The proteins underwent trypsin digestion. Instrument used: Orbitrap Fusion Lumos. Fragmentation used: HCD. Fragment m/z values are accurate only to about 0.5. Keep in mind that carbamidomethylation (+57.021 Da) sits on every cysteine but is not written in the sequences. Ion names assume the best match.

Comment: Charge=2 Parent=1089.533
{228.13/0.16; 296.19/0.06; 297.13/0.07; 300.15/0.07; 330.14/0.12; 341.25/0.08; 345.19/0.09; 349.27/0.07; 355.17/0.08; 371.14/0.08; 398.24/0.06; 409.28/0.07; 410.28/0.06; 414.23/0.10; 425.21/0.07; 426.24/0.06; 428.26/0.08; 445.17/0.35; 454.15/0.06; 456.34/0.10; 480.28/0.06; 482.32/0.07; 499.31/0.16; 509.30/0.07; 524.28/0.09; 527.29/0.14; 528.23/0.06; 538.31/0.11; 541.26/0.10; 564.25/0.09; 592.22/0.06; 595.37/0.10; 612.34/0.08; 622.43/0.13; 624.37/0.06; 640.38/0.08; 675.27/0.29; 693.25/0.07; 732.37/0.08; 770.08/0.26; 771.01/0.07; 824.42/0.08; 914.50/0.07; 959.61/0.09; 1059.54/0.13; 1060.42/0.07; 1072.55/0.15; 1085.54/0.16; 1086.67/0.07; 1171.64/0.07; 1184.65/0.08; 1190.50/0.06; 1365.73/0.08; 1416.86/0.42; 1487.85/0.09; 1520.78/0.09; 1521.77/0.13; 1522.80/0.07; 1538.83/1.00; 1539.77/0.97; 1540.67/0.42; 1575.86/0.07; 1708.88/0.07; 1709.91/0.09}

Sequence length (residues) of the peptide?
The peptide is 21 residues long.

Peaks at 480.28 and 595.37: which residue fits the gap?
Spacing 115.09 -> aspartate (D), residue mass 115.03.

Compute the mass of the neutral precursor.
The neutral mass is 2177.051 Da, from (m/z − 1.00728) × 2.

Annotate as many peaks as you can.
b3 228.13, b4 341.25, y3 349.27, y4 480.28, a6 499.31, b6-H2O 509.30, b6 527.29, b6 isotope 528.23, y5 595.37, a7 612.34, b7-H2O 622.43, b7 640.38, y14++ 770.08, y7 824.42, y9 1085.54, y9 isotope 1086.67, y10 1184.65, b13-NH3 1190.50, y14-H2O 1520.78, y14-NH3 1521.77, y14-NH3 isotope 1522.80, y14 1538.83, y14 isotope 1539.77, y16 1708.88, y16 isotope 1709.91

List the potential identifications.
GVALEGIPGEAVNFTQDMAMK
Posterior probability: 99%

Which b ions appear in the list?
b3, b4, b6 and b7.